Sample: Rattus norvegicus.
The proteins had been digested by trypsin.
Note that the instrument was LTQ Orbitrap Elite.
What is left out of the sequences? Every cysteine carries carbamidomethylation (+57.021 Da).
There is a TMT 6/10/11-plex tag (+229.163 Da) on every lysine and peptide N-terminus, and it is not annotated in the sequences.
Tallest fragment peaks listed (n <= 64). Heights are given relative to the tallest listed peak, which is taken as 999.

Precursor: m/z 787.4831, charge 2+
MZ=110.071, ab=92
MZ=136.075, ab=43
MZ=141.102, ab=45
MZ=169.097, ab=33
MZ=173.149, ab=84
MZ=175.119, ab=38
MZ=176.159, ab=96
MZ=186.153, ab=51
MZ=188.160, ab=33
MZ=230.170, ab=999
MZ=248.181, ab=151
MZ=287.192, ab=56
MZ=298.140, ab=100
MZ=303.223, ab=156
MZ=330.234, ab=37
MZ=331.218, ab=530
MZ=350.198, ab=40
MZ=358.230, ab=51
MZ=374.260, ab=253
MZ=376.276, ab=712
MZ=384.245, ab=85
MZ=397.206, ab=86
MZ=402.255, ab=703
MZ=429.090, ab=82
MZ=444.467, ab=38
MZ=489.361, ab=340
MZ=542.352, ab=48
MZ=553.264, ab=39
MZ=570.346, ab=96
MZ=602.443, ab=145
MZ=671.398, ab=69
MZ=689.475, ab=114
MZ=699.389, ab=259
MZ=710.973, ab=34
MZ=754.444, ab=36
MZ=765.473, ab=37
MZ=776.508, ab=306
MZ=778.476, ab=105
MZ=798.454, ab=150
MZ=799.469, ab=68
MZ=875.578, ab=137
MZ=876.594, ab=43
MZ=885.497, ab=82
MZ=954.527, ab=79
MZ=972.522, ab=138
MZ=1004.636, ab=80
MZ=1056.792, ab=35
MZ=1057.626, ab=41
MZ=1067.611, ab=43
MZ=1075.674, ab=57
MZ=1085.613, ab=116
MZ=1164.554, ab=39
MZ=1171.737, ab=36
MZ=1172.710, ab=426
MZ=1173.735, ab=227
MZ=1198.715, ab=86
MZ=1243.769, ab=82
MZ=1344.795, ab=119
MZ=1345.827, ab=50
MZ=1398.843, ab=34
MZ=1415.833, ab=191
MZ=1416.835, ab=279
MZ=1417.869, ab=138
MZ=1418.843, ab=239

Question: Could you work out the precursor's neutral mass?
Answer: The calculation (m/z − 1.00728) × 2 returns 1572.952 Da.

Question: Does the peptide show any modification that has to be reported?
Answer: Nope.

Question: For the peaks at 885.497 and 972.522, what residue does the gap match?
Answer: The match is serine (S): gap 87.025, residue mass 87.032.

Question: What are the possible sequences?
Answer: TAPAEVSSIIK
Confidence in the match: secure

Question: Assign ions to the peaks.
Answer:
internal AP-28 141.10
internal AP 169.10
intact tag 230.17
internal PAE 298.14
a1 303.22
b1 331.22
a2 374.26
y1 376.28
b2-18 384.25
internal PAEV 397.21
b2 402.26
y2 489.36
a4 542.35
b4 570.35
y3 602.44
a5 671.40
y4 689.48
b5 699.39
y5 776.51
precursor-18^2 778.48
b6 798.45
y6 875.58
b7 885.50
b8 972.52
b9 1085.61
y9 1172.71